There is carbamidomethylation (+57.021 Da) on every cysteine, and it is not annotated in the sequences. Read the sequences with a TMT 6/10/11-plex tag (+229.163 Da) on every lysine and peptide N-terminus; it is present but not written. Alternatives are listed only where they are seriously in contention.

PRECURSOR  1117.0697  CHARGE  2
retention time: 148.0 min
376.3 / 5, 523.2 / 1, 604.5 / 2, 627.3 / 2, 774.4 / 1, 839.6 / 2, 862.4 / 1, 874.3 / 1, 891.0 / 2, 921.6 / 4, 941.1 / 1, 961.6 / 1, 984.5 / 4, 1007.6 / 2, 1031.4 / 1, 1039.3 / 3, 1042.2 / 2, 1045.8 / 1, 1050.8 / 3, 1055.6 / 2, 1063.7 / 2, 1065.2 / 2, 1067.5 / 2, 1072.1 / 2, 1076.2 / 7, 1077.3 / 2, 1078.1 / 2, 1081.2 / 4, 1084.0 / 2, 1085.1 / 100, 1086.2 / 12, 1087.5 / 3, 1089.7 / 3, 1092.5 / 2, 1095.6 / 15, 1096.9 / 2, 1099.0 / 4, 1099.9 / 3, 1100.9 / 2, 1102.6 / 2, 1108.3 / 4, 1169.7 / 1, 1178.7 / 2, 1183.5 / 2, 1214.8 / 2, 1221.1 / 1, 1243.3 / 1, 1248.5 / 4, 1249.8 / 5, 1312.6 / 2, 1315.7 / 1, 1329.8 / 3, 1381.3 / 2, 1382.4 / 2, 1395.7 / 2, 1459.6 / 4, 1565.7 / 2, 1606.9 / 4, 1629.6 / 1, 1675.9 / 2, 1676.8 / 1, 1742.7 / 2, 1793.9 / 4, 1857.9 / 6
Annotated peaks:
376.3: y1 +K
604.5: y3 +LD
921.6: y6 +FGI
1050.8: y7 +E
1249.8: y9 +AQ
1606.9: y12 +PME
984.5: b6
1183.5: b8 +AQ
1312.6: b9 +E
1459.6: b10 +F
1857.9: b14
1108.3: p-H2O 2+
Assignment: YM(ox)SPMEAQEFGILDK
Assignment confidence: near certain
Mods: oxidation on M2; Theoretical neutral mass: 2232.1212 Da; Intensity explained: 16%; Bonds covered: 7 of 14; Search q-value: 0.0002; From protein: ATP-dependent Clp protease proteolytic subunit, mitochondrial (Clpp, O88696); Measured neutral mass: 2232.125 Da; Order not shown by the fragments: Y1-S3, P4-E6, A7-Q8, G11-I12, L13-D14

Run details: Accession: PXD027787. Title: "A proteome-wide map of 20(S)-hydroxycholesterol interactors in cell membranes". The sample originates from Mus musculus. The sample: strain: NIH3T3; material: cell lysate; extract: biotinylated 20(S)-hydroxycholesterol probe pulldown; method: TMT6plex labelling, real-time search. The digest was prepared with trypsin. Fragmentation method: CID. MS2 resolution: low (0.5 m/z tolerance).